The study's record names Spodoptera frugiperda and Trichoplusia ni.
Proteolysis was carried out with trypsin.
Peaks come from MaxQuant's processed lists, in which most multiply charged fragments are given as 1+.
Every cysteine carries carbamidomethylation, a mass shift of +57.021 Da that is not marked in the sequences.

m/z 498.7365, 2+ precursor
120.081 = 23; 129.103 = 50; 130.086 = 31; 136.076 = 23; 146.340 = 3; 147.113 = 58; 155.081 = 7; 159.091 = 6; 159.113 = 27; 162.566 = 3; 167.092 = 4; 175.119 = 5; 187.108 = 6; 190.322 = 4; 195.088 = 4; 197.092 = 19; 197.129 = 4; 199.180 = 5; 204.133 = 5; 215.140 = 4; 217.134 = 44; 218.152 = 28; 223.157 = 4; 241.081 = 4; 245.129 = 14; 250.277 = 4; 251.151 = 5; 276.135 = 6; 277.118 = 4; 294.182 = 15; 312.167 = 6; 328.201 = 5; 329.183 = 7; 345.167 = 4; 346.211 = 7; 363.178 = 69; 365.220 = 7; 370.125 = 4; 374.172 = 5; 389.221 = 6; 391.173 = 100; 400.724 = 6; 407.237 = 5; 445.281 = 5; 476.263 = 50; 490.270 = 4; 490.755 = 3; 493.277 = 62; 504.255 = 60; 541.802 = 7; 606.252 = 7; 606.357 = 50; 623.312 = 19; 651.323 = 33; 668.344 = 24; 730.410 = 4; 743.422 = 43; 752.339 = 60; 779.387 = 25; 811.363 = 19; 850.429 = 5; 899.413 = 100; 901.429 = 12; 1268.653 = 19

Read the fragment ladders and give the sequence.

Precursor (2+) at m/z 498.7365: neutral mass 995.458 Da.

y fragments, read from the C-terminus, starting with one water and one proton (19.018):
y1 147.113: +128.095 = K
y2 294.182: +147.069 = F
y3 365.220: +71.038 = A
y5 623.312: +258.092 = maybe E + E
y6 752.339: +129.027 = E
y7 899.413: +147.074 = F
From: last y ion; to: whole peptide (MH+); difference: 97.05 = P

Reading from the N-terminal end, the b series starts at a proton (1.007):
b2 245.129: +244.122 = tentatively F + P, or L/I + M, order unknown
b3 374.172: +129.043 = E

Result: PFE[258.092]AFK, incomplete where a mass is shown.

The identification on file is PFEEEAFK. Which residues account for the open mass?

- EE: calculated 258.085, observed 258.092
Whole peptide: calculated 995.460 Da, measured 995.458.

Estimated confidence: 0.99
Fragment assignments:
mz,ion
120.081,imm F
129.103,y1-H2O+
130.086,y1-NH3+
147.113,y1+
217.134,a2+
245.129,b2+
294.182,y2+
365.220,y3+
374.172,b3+
623.312,y5+
752.339,y6+
899.413,y7+